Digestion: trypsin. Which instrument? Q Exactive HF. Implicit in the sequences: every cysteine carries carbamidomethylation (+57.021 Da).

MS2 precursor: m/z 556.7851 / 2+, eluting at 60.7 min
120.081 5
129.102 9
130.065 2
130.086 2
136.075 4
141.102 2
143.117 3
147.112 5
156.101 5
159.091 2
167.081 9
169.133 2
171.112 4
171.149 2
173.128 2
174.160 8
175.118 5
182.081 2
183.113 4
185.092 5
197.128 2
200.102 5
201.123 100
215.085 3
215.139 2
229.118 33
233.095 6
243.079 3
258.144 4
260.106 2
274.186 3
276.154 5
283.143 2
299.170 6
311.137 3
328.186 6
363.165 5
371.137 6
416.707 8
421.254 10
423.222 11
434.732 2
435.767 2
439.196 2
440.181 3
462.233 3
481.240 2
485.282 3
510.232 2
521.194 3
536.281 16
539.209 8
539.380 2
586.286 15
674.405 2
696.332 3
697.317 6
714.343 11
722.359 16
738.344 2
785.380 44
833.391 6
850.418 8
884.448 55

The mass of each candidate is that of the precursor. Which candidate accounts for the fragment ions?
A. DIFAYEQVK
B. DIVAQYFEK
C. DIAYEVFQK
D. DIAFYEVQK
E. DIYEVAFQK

B fits best. Matched b and y ions stand at 3 for A, 9 for B, 3 for C, 3 for D and 3 for E.

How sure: 99%
Fragment assignments: 120.081 imm(F) | 129.102 y1-H2O | 130.086 y1-NH3 | 136.075 imm(Y) | 143.117 internal-VA-CO | 147.112 y1 | 171.112 internal-VA | 200.102 internal-AQ | 201.123 a2 | 229.118 b2 | 258.144 y2-H2O | 276.154 y2 | 283.143 internal-YF-CO | 299.170 internal-VAQ | 311.137 internal-YF | 328.186 b3 | 363.165 internal-AQY | 423.222 y3 | 439.196 internal-QYF | 440.181 internal-YFE | 462.233 internal-VAQY | 510.232 internal-AQYF | 586.286 y4 | 696.332 y5-H2O | 697.317 y5-NH3 | 714.343 y5 | 785.380 y6 | 884.448 y7